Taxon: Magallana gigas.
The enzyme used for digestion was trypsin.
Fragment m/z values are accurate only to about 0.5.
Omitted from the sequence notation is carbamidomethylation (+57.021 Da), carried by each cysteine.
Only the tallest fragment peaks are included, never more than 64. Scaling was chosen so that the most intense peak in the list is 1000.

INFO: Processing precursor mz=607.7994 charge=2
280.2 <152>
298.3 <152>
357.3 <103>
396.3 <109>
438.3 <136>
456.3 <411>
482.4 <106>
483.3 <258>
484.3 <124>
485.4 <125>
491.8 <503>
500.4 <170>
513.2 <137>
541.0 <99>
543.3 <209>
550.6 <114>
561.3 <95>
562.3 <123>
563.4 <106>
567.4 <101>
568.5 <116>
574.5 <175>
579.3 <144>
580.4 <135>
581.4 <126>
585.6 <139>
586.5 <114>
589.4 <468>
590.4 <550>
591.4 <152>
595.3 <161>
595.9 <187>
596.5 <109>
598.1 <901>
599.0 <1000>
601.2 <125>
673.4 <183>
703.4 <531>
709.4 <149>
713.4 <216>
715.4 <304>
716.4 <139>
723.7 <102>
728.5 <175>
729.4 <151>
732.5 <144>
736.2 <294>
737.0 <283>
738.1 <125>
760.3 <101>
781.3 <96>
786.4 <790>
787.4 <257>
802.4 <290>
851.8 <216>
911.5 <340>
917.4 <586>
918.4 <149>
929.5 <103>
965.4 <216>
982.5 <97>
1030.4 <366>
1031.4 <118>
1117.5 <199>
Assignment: PSLMANYYQK, 99%
Modified residues: none
Chemical formula: C55H83N13O16S
Theoretical neutral mass: 1213.5801 Da
Explained intensity: 31%
Fragment ions: b3-18 = 280.2; b3 = 298.3; y3 = 438.3; precursor-18^2 = 599.0; y4 = 601.2; y5 = 715.4; y5 iso1 = 716.4; b7-17 = 760.3; y6 = 786.4; y6 iso1 = 787.4; y7 = 917.4; y7 iso1 = 918.4; y8 = 1030.4; y8 iso1 = 1031.4; y9 = 1117.5